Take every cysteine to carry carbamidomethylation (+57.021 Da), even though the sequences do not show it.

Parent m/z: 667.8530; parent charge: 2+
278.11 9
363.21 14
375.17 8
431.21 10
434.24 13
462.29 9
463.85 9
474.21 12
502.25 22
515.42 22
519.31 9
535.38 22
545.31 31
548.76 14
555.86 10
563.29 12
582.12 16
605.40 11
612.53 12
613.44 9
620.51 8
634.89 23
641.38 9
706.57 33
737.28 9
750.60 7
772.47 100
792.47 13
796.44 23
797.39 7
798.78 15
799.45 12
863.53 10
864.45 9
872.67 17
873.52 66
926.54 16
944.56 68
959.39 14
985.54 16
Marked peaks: 278.11 -> b3; 363.21 -> a4; 375.17 -> y3; 434.24 -> a5; 462.29 -> b5 or y4; 502.25 -> y5-NH3; 519.31 -> y5; 545.31 -> b6-H2O; 563.29 -> b6; 772.47 -> y7; 799.45 -> b8-NH3; 873.52 -> y8; 926.54 -> y9-H2O; 944.56 -> y9
Likeliest peptide: GYGIATPK[Formyl]GSSLR
P(correct): 0.85
Modifications: formylation on K8; Chemical formula: C58H95N17O19; Calculated mass: 1333.6990 Da; Error: -5.7 ppm; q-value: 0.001; Observed mass: 1333.691 Da

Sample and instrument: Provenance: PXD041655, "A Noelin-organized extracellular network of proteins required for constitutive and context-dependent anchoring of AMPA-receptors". Species listed for the study: Mus musculus and Rattus norvegicus. The sample: method: Orbitrap Elite, nanoLC-MS/MS, CID top-10, positive; genotype: wild type; treatment: affinity purification with anti-GluA1-4 antibody mix. Protease for the digest: trypsin. Dissociation method: CID. Expect fragment mass errors of up to 0.5 m/z.